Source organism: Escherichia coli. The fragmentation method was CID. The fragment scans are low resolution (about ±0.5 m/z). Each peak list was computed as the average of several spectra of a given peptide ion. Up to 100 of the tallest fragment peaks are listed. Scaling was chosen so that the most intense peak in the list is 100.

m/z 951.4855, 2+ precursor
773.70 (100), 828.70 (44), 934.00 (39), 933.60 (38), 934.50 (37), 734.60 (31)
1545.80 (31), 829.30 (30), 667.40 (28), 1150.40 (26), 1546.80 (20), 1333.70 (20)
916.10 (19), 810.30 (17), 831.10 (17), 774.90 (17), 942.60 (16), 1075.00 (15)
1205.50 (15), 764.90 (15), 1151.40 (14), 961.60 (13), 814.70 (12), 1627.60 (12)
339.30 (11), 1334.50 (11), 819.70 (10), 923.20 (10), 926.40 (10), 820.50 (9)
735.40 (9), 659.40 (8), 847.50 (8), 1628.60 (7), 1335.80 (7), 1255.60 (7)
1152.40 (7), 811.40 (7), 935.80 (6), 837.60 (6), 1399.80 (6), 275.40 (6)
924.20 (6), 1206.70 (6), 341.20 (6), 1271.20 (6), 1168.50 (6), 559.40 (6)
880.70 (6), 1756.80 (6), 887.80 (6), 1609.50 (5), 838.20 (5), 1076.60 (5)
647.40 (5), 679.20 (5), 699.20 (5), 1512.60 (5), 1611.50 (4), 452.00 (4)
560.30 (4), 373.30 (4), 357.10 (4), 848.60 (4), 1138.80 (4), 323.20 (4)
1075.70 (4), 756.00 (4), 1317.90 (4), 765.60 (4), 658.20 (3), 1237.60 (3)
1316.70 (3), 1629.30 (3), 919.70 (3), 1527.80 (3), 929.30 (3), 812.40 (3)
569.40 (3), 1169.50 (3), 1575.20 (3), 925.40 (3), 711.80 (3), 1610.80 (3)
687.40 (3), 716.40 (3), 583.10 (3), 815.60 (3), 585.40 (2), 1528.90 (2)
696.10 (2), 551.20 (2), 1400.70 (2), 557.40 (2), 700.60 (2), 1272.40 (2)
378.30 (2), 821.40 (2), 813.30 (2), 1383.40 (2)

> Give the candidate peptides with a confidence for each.
EVQPDQMINISGSLDKK [confident, 99%]

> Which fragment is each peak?
y14++ at 773.70; y15-H2O++ or b7+ at 828.70; y7+ at 734.60; y14+ at 1545.80; y12++ at 667.40; b10-H2O+ at 1150.40; y14+ iso1 at 1546.80; y12+ at 1333.70; b7-H2O+ at 810.30; prec-H2O++ at 942.60; y11+ at 1205.50; b10-H2O+ iso1 at 1151.40; y9+ at 961.60; b15+ at 1627.60; b3-H2O+ at 339.30; y12+ iso1 at 1334.50; y7+ iso1 at 735.40; y8+ at 847.50; b15+ iso1 at 1628.60; b11+ at 1255.60; y15++ at 837.60; b13+ at 1399.80; y2+ at 275.40; y11+ iso1 at 1206.70; b10+ at 1168.50; y6+ at 647.40; b6-H2O+ at 679.20; y3-NH3+ at 373.30; b3+ at 357.10; y8+ iso1 at 848.60; b11-H2O+ at 1237.60; y12-NH3+ at 1316.70; y14-H2O+ at 1527.80; b5+ at 569.40; b10+ iso1 at 1169.50; b15-NH3+ at 1610.80; b5-H2O+ at 551.20; b13+ iso1 at 1400.70

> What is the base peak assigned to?
The peak at m/z 773.70 comes from y14++, that is, the last 14 residues (PDQMINISGSLDKK), charge 2+.